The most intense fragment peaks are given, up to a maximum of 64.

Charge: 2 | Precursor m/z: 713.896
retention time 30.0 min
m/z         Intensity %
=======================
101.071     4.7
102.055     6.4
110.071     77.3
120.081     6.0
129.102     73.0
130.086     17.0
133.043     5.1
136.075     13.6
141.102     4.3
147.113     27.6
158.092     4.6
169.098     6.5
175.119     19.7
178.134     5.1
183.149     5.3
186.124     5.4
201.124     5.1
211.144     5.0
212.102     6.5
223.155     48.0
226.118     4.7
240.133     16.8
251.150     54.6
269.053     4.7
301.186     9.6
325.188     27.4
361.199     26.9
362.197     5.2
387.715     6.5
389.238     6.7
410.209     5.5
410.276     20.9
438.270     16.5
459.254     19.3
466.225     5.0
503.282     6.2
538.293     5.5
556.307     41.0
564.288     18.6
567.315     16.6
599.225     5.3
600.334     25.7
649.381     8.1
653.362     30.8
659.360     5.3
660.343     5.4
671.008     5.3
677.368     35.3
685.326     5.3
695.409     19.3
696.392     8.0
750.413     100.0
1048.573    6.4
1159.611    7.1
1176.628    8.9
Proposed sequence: HLQGQLPPPPGSAK
Estimated confidence: near certain, 99%
Modified residues: none
Chemical formula: C64H103N19O18
Calculated monoisotopic mass: 1425.7728 Da
Intensity explained: 68%
Cleavages seen: 9 of 13
Protein match: RalBP1-associated Eps domain-containing protein 1 (DPMN_049939, A0A9D4CF77)
Protein's organism: Dreissena polymorpha
Measured neutral mass: 1425.777 Da
Residues the ladder does not order: H1-L2, G4-Q5, G11-A13
Ion assignments: 147.11 [y1] | 362.20 [y4] | 459.25 [y5] | 556.31 [y6] | 653.36 [y7] | 750.41 [y8] | 1048.57 [y11] | 1176.63 [y12] | 251.15 [b2] | 564.29 [b5] | 677.37 [b6] | 387.72 [b7^2] | 129.10 [y1-18] | 130.09 [y1-17] | 201.12 [y2-17] | 538.29 [y6-18] | 1159.61 [y12-17] | 361.20 [b3-18] | 659.36 [b6-18] | 660.34 [b6-17] | 223.16 [a2] | 183.15 [int. LP-28] | 211.14 [int. LP] | 101.07 [imm(Q)] | 110.07 [imm(H)]

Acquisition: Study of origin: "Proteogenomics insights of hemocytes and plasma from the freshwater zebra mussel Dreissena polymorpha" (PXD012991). Source species: Dreissena polymorpha. The enzyme used for digestion was trypsin. Instrument = Q Exactive.